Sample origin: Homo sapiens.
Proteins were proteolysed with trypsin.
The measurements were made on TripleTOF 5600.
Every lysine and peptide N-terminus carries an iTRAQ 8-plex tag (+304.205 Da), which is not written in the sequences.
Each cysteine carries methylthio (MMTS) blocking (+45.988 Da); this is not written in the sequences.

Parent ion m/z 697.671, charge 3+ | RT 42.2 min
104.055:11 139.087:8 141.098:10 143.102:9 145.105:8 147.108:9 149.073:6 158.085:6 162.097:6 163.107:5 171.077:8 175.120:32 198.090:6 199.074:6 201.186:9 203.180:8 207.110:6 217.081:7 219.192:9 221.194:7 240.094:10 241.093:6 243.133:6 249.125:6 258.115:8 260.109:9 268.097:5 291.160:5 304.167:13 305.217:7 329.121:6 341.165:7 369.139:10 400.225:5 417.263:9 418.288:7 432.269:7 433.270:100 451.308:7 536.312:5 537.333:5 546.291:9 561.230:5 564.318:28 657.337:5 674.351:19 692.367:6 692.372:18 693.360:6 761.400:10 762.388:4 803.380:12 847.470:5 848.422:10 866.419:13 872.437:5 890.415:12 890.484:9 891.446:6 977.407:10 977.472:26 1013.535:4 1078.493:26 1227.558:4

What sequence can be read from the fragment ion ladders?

The precursor at m/z 697.671, charge 3+, has a neutral mass of 2089.991 Da.

Take water plus a proton (19.018) as the start and read the y series from the C-terminus:
y1 175.120: +156.102 = R
y2 304.167: +129.047 = E
y4 546.291: +242.124 = a gap that could be E + L/I
y5 674.351: +128.060 = Q
y6 803.380: +129.029 = E
y7 890.415: +87.035 = S
y9 1078.493: +188.078 = a gap that could be G + M, or S + T
End of the y ladder to MH+: 1012.51 = a gap of unknown composition

Here is the b series, read from the N-terminus and starting from a proton (1.007):
b1 433.270: +432.263 = Q with the terminal +304.21
b2 564.318: +131.048 = M
b3 692.372: +128.054 = Q
b5 866.419: +174.047 = maybe S + S

b 866.419 plus y 1078.493 differs from the neutral mass plus two protons by 147.09 = F

Result: QMQ[174.047 Da]F[188.078 Da]SEQ[242.124 Da]ER, incomplete where a mass is shown.

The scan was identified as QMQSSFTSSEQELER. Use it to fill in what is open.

The gap of 174.047 is SS, calculated 174.064.
The gap of 188.078 is TS, calculated 188.080.
The gap of 242.124 is EL, calculated 242.127.
The whole peptide comes to 2089.989 Da, against 2089.991 measured.

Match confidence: 0.99
Assigned peaks:
433.270,b1
175.120,y1
564.318,b2
977.472,y8
1078.493,y9
674.351,y5
692.372,b3
866.419,b5
304.167,y2
803.380,y6
890.415,y7
104.055,imm. M
848.422,b5-H2O
761.400,b4-H2O
260.109,int. MQ
546.291,y4
217.081,int. SE
199.074,int. SE-H2O
249.125,int. FT
243.133,int. EL
400.225,y3-NH3
536.312,a2
762.388,b4-NH3